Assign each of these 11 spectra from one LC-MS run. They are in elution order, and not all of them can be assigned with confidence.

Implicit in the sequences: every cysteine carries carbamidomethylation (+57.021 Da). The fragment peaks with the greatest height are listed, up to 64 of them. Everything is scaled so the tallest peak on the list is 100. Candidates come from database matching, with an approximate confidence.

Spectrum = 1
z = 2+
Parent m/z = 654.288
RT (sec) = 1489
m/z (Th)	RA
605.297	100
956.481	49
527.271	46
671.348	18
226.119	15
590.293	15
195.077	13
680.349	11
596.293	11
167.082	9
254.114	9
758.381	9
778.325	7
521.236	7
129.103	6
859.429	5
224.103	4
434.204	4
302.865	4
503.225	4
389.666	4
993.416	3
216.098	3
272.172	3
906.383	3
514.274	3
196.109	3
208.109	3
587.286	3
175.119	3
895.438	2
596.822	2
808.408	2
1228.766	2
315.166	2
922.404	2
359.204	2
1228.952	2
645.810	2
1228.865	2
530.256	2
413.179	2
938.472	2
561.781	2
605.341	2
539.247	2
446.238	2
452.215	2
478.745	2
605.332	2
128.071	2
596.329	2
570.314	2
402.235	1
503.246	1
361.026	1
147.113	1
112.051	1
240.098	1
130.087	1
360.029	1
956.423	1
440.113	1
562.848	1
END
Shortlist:
* SS[+79.9663]PPTSPQSSPR | 95%
Share of listed intensity explained: 62%
Bonds covered: 9 of 11
Protein's organism: Homo sapiens
Neutral mass: 1306.561 Da
Ion assignments: y1 175.119, internal QS 216.098, internal PQ 226.119, b3-H3PO4 254.114, y2 272.172, y3 359.204, y4 446.238, b5-H3PO4 452.215, y9^2 478.745, y10^2 527.271, b6-H3PO4 539.247, y11-H3PO4^2 561.781, precursor-H3PO4^2 605.297, y6 671.348, y7 758.381, y8 859.429, y9-H2O 938.472, y9 956.481

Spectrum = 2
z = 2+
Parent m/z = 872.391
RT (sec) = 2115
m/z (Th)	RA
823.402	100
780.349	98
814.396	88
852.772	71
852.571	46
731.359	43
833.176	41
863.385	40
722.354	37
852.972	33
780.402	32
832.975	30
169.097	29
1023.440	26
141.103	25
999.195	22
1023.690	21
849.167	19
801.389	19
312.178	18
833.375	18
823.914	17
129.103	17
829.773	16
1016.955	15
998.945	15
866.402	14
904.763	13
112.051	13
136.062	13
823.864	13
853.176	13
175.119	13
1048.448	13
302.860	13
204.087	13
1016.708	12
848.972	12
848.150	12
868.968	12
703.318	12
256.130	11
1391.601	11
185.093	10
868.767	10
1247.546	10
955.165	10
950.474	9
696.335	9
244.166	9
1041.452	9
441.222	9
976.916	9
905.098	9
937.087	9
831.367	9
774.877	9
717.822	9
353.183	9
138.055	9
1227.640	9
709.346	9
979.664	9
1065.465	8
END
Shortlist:
* PSPAGSAQTS[+79.9663]PELEHR | 95%
* PSPAGSAQT[+79.9663]SPELEHR | 5%
Too few site-determining ions to place the modification firmly.
Share of listed intensity explained: 35%
Bonds covered: 9 of 15
Protein's organism: Homo sapiens
Neutral mass: 1742.767 Da
Ion assignments, taking the likeliest candidate: y1 175.119, b2 185.093, internal SPA 256.130, y2 312.178, b4 353.183, y3 441.222, b8 696.335, y14-H3PO4^2 731.359, y15-H3PO4^2 774.877, y14^2 780.349, y6 780.402, precursor-H3PO4^2 823.402, y15^2 823.864, precursor-H2O^2 863.385, b10-H3PO4 866.402, y8-H3PO4 950.474, y8 1048.448, y10 1247.546, y12 1391.601

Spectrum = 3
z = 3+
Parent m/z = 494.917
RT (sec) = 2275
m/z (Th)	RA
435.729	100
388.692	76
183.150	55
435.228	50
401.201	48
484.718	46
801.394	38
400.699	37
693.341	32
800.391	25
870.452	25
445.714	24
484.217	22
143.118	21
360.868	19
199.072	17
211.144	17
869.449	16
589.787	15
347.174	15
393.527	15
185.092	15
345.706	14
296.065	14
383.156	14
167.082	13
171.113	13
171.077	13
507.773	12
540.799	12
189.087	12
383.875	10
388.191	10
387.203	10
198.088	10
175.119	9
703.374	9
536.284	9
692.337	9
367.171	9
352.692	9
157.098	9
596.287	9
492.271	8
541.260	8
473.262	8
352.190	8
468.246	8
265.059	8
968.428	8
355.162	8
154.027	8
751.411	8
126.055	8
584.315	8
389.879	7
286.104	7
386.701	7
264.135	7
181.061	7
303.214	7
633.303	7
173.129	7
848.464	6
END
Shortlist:
* AVVTS[+79.9663]PPPTTAPHK | 35%
* something else | 65%
Neutral mass: 1481.729 Da
Ion assignments: a2 143.118, b2 171.113, y4-NH3 435.228, y9^2 473.262, y10-H3PO4^2 507.773, y5-NH3 536.284, y7 751.411, y8 848.464

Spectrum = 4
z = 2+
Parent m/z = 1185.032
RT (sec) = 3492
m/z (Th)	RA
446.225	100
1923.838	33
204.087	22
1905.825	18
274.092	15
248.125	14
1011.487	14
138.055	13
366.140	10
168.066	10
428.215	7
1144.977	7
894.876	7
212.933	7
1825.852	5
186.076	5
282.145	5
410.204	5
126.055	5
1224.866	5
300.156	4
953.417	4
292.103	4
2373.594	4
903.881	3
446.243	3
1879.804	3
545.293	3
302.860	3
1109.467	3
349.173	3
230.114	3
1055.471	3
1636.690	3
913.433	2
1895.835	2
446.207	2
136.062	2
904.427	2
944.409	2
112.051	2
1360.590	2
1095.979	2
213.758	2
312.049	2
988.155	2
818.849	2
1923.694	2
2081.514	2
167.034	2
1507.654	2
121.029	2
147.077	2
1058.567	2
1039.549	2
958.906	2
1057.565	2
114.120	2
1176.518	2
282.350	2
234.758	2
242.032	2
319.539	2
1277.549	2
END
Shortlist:
* SATPATDGRAT[+79.9663]PATEESTVPTTQ | 80%
* SAT[+79.9663]PATDGRATPATEESTVPTTQ | 10%
* SATPAT[+79.9663]DGRATPATEESTVPTTQ | 5%
Too few site-determining ions to place the modification firmly.
Protein's organism: Homo sapiens
Neutral mass: 2368.049 Da
Ion assignments, taking the likeliest candidate: y1 147.077, y2-H2O 230.114, y2 248.125, internal PTT-H2O 282.145, internal PTT 300.156, y3 349.173, b5-H2O 410.204, b5 428.215, y4 446.225, y5 545.293, b16^2 818.849, b18-H2O^2 903.881, b19-H3PO4^2 913.433, b19-H2O^2 953.417, b11-H3PO4 1011.487, y20^2 1055.471, b11 1109.467, precursor-NH3^2 1176.518, b13 1277.549, b14-H2O 1360.590, b15 1507.654, b16 1636.690, b19-H3PO4 1825.852, a19 1895.835, b19-H2O 1905.825, b19 1923.838

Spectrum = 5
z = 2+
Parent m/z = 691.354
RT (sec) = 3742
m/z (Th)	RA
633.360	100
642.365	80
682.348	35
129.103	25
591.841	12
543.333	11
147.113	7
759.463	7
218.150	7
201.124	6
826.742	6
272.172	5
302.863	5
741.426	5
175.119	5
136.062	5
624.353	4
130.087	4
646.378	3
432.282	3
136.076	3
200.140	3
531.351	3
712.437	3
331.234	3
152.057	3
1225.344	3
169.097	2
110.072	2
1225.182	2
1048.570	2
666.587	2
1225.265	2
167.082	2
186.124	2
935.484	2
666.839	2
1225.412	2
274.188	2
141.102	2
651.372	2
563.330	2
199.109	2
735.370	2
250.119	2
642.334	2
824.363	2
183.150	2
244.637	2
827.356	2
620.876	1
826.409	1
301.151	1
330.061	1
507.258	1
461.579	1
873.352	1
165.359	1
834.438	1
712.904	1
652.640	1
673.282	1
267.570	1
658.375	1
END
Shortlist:
* ES[+79.9663]PTKLDVTLAK | 98%
Share of listed intensity explained: 48%
Bonds covered: 8 of 11
Protein's organism: Homo sapiens
Neutral mass: 1380.693 Da
Ion assignments: y1-H2O 129.103, y1-NH3 130.087, y1 147.113, internal PT 199.109, y2-H2O 200.140, y2-NH3 201.124, y2 218.150, y3 331.234, y4 432.282, y5 531.351, y10^2 543.333, precursor-H3PO4^2 642.365, y6 646.378, precursor-H2O^2 682.348, y7 759.463

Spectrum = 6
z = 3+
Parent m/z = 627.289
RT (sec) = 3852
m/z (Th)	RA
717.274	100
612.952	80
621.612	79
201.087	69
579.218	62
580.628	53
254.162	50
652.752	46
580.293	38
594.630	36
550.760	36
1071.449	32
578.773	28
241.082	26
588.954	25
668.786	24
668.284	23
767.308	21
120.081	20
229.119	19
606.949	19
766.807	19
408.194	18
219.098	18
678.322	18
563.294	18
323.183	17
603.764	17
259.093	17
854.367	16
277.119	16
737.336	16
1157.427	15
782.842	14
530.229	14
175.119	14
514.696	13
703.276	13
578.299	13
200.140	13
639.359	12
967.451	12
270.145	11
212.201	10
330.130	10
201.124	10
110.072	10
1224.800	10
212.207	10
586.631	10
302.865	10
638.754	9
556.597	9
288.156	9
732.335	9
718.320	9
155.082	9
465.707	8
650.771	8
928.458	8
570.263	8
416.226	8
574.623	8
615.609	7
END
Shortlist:
* GRS[+79.9663]LERGLDHDFGPSR with an M+1 precursor | 80%
* something else | 20%
Neutral mass: 1878.845 Da (M+1 peak)
Ion assignments: imm(H) 110.072, imm(F) 120.081, y1 175.119, y7^2 408.194, y4 416.226, y8^2 465.707, y10^2 550.760, y5 563.294, y6 678.322

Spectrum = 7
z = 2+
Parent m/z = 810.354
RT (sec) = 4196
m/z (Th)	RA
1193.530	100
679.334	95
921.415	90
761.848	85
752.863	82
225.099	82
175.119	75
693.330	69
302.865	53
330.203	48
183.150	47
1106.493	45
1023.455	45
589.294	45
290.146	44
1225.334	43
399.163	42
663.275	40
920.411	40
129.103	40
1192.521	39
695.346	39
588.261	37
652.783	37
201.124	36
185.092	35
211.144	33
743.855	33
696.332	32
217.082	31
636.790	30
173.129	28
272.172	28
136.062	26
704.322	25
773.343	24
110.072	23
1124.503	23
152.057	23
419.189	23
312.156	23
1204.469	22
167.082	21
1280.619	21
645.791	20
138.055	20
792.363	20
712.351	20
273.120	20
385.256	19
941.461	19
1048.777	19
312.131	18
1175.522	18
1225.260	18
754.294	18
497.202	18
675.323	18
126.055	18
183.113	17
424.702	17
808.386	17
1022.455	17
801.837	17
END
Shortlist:
* SHSSPSLNPDTS[+79.9663]PIT | 90%
* SHSSPSLNPDT[+79.9663]SPIT | 5%
Too few site-determining ions to place the modification firmly.
Share of listed intensity explained: 17%
Bonds covered: 7 of 14
Protein's organism: Homo sapiens
Neutral mass: 1618.693 Da
Ion assignments, taking the likeliest candidate: imm(H) 110.072, b2 225.099, b3 312.131, y3 330.203, b4 399.163, y4 497.202, b7 696.332, y7-H3PO4 712.351, b8-H2O 792.363, precursor-NH3^2 801.837, b10 1022.455, b12-H3PO4 1192.521

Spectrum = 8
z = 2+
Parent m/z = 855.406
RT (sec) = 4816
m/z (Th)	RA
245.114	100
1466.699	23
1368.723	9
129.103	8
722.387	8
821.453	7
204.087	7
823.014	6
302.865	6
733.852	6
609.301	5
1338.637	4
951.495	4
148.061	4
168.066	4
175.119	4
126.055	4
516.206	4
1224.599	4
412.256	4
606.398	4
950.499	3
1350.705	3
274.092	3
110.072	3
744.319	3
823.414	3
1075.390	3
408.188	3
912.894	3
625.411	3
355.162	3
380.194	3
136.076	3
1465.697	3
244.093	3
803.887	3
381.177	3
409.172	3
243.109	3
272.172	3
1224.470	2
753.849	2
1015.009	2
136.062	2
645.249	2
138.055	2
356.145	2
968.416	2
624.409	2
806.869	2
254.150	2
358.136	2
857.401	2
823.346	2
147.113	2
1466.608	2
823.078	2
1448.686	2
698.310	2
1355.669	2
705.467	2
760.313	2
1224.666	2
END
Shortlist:
* KTS[+79.9663]LVIVESADNQPE | 70%
* KT[+79.9663]SLVIVESADNQPE | 30%
Too few site-determining ions to place the modification firmly.
Protein's organism: Homo sapiens
Neutral mass: 1708.797 Da
Ion assignments, taking the likeliest candidate: y1 148.061, internal NQ 243.109, y2 245.114, y3-H2O 355.162, y3-NH3 356.145, internal DNQ 358.136, b4-H3PO4 412.256, b5 609.301, b6-H3PO4 624.409, b6 722.387, y7 760.313, b7 821.453, b8 950.499, b13 1465.697

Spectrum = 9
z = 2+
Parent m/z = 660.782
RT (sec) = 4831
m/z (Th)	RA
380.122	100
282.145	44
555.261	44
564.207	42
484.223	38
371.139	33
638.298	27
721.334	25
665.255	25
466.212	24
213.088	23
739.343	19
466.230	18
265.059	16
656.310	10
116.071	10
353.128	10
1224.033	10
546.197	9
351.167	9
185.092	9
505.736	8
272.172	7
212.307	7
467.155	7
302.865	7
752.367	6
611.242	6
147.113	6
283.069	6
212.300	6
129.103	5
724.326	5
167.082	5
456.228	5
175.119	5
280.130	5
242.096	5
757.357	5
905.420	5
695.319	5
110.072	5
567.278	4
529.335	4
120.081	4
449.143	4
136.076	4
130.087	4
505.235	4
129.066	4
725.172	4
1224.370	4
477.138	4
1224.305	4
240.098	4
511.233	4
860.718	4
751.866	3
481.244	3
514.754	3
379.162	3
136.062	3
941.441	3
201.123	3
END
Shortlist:
* MGPSSSPIPSPS[+79.9663]P | 90%
Share of listed intensity explained: 39%
Bonds covered: 5 of 12
Protein's organism: Homo sapiens
Neutral mass: 1319.549 Da
Ion assignments: y1 116.071, y2-H3PO4 185.092, y2-H2O 265.059, y3-H3PO4 282.145, y2 283.069, y3 380.122, y4-H2O 449.143, y5-H3PO4 466.230, y4 467.155, y5-H2O 546.197, y5 564.207, b8-H2O 739.343, b8 757.357, b10 941.441

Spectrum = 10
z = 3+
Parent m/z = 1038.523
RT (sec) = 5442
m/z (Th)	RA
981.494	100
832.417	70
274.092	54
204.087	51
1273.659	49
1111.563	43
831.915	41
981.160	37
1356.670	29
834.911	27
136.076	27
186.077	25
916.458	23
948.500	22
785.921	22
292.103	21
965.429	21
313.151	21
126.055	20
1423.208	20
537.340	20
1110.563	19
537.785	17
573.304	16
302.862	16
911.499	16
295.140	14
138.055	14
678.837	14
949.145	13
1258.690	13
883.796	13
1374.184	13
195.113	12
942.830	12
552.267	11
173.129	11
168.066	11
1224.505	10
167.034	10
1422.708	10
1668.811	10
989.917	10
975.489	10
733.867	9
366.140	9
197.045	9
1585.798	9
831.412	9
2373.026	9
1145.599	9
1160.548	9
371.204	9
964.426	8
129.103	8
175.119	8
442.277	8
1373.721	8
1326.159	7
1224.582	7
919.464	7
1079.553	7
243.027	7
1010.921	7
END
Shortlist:
* ATPPPPPLPSQYAQPSQPVTSAS[+79.9663]LHIHSK | 35%
* ATPPPPPLPSQYAQPSQPVTS[+79.9663]ASLHIHSK | 15%
* ATPPPPPLPSQYAQPSQPVT[+79.9663]SASLHIHSK | 5%
* something else | 45%
Too few site-determining ions to place the modification firmly.
Neutral mass: 3112.547 Da
Ion assignments, taking the likeliest candidate: y1-H2O 129.103, imm(Y) 136.076, y3 371.204, y12^2 678.837, y13-H2O^2 733.867, y15-H3PO4^2 785.921, y15^2 834.911, y27^3 981.160, y27^3 isotope 981.494, y10 1160.548, y12-H3PO4 1258.690, y12 1356.670, y26-H3PO4^2 1373.721, y25^2 1374.184, y26^2 1422.708, y26^2 isotope 1423.208, y15 1668.811

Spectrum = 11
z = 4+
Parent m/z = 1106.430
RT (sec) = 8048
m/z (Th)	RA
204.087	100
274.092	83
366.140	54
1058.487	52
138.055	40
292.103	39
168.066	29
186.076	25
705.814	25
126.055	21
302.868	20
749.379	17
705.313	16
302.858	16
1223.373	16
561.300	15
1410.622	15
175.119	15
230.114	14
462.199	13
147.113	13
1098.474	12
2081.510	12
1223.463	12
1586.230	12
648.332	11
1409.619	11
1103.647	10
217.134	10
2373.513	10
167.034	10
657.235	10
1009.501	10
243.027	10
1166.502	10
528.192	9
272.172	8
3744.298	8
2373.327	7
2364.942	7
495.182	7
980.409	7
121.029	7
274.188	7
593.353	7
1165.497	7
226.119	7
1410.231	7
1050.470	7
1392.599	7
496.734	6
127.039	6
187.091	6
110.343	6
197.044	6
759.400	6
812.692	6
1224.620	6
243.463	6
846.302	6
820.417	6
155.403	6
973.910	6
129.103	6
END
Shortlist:
* TQS[+79.9663]YPTDWSDDESNNPFSSTDANGDSNPFDDDATSGTEVR with an M+1 precursor | 40%
* TQSYPTDWSDDESNNPFSSTDAN[+0.9840]GDS[+79.9663]NPFDDDATSGTEVR | 10%
* TQSYPTDWS[+79.9663]DDESNNPFSSTDANGDSNPFDDDATSGTEVR with an M+1 precursor | 10%
* something else | 40%
Neutral mass: 4421.691 Da (M+1 peak)
Ion assignments, taking the likeliest candidate: y1 175.119, b2 230.114, y2 274.188, b4-H3PO4 462.199, y5 561.300, y6 648.332, y13^2 705.313, y13^2 isotope 705.814, y7 749.379, y8 820.417, y10 1050.470, y11 1165.497, y11 isotope 1166.502, y13-NH3 1392.599, y13 1409.619, y13 isotope 1410.622

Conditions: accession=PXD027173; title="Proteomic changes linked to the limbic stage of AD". organism=Homo sapiens. The sample: material: brain tissue, entorhinal cortex; clinical group: Alzheimer's disease (Braak stage III-IV); extract: Fe(III)-IMAC phosphopeptide enrichment. Protein digestion was performed with trypsin. MS/MS on Q Exactive HF, fragmentation by HCD.